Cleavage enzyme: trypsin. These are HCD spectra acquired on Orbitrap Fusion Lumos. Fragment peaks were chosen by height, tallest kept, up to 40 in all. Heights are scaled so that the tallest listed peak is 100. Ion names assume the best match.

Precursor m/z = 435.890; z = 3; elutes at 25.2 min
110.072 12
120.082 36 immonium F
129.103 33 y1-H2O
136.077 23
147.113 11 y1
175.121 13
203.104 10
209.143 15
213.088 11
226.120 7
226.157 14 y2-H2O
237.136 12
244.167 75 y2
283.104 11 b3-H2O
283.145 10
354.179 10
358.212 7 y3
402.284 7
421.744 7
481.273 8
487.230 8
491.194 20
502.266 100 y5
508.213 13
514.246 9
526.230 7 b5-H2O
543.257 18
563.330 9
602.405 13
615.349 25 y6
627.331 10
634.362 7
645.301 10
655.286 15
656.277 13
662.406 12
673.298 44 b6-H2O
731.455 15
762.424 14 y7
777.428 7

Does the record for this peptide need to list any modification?
Nope.

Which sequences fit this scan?
EGNDKFLGSNPK
Est. probability: 99%

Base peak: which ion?
m/z 502.266 corresponds to y5, i.e. the last 5 residues (GSNPK), charge 1+.

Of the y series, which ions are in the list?
y1, y2, y3, y5, y6 and y7.

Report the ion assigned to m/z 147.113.
You are looking at y1 at m/z 147.113, which corresponds to the last residue (K), charge 1+.